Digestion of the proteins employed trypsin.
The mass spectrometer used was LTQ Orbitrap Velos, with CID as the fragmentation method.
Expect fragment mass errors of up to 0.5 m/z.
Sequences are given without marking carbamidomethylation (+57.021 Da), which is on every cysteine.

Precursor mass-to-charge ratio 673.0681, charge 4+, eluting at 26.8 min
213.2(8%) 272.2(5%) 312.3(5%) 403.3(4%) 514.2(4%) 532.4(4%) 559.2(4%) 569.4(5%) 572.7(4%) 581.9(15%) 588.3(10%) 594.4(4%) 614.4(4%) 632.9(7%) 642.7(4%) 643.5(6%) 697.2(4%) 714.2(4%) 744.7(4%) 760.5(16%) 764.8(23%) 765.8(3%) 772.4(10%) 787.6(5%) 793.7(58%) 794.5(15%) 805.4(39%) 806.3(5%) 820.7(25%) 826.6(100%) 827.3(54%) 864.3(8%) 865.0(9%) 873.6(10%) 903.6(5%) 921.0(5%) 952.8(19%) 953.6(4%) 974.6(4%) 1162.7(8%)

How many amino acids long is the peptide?
23 residues in total.

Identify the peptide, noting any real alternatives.
VLVSSDGKPLADKDYCNEEM(ox)KM(ox)K
Confidence in the match: confident, 99%

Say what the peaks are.
213.2	b2
312.3	b3
569.4	y4
632.9	y9++
697.2	y17+++
764.8	y19+++
793.7	y20+++
820.7	y21-H2O+++
826.6	y21+++
827.3	y6
864.3	y22+++
952.8	y15++